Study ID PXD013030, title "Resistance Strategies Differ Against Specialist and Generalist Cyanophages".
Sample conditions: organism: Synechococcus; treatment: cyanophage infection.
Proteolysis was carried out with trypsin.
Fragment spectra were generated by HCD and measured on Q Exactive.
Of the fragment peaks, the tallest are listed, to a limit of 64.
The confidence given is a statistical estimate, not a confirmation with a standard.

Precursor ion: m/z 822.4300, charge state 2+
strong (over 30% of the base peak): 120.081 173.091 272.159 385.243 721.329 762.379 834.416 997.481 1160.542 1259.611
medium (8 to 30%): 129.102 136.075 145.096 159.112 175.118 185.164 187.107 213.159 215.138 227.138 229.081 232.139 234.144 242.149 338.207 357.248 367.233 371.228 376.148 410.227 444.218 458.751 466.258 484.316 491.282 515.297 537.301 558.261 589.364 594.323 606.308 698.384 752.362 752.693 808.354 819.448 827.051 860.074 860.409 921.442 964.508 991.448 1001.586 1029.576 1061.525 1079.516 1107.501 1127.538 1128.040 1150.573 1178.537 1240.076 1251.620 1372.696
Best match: TAVIVYYLDDSAVSK
Confidence in the match: 0.99
PTMs: none | Formula: C75H118N16O25 | Precursor error: +0.0 ppm | Bond coverage: 10 of 14 | Neutral mass: 1642.845 Da
Fragment ions: 272.159 (b3); 1160.542 (y10); 173.091 (b2); 997.481 (y9); 1259.611 (y11); 385.243 (b4); 834.416 (y8); 721.329 (y7); 1372.696 (y12); 213.159 (internal VI); 484.316 (b5); 234.144 (y2); 185.164 (internal VI-CO); 145.096 (a2); 357.248 (a4); 159.112 (internal VS-CO); 136.075 (Imm-Y); 129.102 (y1-H2O); 606.308 (y6); 187.107 (internal VS); 491.282 (y5); 367.233 (b4-H2O)